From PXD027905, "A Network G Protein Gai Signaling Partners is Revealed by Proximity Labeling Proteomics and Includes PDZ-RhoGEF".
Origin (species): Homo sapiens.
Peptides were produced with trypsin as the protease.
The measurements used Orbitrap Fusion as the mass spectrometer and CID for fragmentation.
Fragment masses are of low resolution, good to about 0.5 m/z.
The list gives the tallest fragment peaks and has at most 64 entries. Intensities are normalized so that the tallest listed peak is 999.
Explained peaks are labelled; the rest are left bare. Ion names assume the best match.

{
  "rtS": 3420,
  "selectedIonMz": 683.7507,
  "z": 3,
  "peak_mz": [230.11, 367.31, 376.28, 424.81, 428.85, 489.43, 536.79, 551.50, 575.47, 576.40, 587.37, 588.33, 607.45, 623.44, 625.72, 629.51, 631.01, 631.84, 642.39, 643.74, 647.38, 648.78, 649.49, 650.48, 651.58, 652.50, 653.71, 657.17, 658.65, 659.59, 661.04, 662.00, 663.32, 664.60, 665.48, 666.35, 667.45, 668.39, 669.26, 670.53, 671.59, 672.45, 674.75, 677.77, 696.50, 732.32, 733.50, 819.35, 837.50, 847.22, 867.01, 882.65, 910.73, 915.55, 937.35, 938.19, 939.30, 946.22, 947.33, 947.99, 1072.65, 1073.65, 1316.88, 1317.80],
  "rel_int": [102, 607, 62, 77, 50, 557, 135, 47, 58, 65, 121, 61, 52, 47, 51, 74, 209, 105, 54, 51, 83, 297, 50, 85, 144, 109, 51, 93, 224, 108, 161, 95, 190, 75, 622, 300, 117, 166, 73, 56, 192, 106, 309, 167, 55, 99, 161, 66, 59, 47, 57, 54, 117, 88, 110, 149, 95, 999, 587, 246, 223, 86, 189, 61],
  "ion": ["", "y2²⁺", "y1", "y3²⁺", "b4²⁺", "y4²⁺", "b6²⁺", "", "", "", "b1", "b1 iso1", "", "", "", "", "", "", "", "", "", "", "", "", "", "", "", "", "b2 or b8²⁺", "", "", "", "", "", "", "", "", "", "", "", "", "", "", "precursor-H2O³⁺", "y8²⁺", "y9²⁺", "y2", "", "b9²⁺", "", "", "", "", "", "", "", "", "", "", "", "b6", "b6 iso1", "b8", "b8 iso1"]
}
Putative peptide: [TMT6plex]-K[TMT6plex]APTTDEDK[TMT6plex]K[TMT6plex]
ID confidence: firm
Not ruled out: none
Elemental formula: C79[13C]16H161N17[15N]4O27; Theoretical neutral mass: 2048.2289 Da; Mass error: +0.7 ppm; Explained intensity: 30%; Bond coverage: 7 of 9; Measured neutral mass: 2048.230 Da